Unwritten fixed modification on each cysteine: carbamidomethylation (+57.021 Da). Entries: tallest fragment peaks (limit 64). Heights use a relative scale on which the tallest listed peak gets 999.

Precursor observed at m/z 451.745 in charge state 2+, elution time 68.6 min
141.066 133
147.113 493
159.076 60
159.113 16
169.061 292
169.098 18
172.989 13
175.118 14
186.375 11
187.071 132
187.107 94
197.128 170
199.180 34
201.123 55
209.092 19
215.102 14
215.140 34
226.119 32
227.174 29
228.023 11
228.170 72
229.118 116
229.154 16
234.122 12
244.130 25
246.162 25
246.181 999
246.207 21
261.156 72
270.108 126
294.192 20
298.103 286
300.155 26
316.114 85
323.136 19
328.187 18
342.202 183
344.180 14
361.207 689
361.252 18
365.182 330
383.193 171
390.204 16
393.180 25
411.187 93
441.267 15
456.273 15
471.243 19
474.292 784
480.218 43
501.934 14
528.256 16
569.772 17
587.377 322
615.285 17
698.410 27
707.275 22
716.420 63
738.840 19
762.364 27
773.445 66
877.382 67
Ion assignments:
147.11 → y1
246.18 → y2
361.21 → y3
474.29 → y4
587.38 → y5
294.19 → y5^2
716.42 → y6
773.45 → y7
187.07 → b2
316.11 → b3
228.17 → y2-H2O
229.15 → y2-NH3
344.18 → y3-NH3
698.41 → y6-H2O
169.06 → b2-H2O
298.10 → b3-H2O
411.19 → b4-H2O
159.08 → a2
187.11 → internal DV-CO
199.18 → internal II-CO
201.12 → internal ID-CO
215.10 → internal DV
227.17 → internal II
229.12 → internal ID
300.16 → internal GEI
328.19 → internal IDV
342.20 → internal IID
441.27 → internal IIDV
471.24 → internal EIID
Best hit: EGEIIDVK - secure, 99%
Molecular formula: C39H67N9O15
Backbone bonds with an ion: 7 of 7
Observed mass: 901.475 Da
Stretches of unproven order: none

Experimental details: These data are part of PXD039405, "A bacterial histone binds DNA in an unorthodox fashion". Sample conditions: organism: Bdellovibrio bacteriovorus; material: cells; extract: whole cell extract; method: Q Exactive, HCD, 120 min gradient. The protease here was trypsin. Precursors were fragmented using HCD.